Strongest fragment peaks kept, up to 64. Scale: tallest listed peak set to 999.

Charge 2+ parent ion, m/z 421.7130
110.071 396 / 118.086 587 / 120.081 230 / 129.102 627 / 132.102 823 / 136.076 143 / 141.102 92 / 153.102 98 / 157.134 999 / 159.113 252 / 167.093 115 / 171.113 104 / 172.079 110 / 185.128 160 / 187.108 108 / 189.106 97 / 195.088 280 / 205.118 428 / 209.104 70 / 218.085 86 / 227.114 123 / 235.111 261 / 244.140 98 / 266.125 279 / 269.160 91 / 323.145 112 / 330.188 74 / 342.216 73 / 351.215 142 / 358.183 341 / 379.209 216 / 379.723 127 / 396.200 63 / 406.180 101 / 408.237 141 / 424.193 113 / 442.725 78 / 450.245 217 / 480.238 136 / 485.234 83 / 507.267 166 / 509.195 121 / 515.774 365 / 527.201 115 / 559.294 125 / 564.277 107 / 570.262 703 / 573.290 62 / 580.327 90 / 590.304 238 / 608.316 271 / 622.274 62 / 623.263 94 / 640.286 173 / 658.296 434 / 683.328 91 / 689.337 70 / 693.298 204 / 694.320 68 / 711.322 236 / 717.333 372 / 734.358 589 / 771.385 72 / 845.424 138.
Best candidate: AIGHAGTCL
How sure: confident
Lower-ranked matches: -
Mods: none | Monoisotopic mass: 841.4116 Da | Explained intensity: 39% | Cleavages seen: 7 of 8 | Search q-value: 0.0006 | Protein: Proteasome subunit alpha type-4 (PSMA4, P25789) | Position in protein: 27-35 | Species: Homo sapiens
Assignments:
132.102: y1
235.111: y2
658.296: y7
771.385: y8
185.128: b2
379.209: b4
450.245: b5
507.267: b6
608.316: b7
711.322: b8
640.286: y7-H2O
590.304: b7-H2O
157.134: a2
351.215: a4
683.328: a8
266.125: int(GHA)
323.145: int(GHAG)
110.071: immonium H

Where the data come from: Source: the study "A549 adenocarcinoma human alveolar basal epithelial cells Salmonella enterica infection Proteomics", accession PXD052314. Species in the dataset: Escherichia coli and Homo sapiens. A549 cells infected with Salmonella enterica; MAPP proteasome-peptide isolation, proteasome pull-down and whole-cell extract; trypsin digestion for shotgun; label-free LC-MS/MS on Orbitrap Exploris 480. Conditions of this sample: strain: A549; material: cells. The workflow contained no protease digestion step. Instrument = Orbitrap Exploris 480; fragmentation = HCD.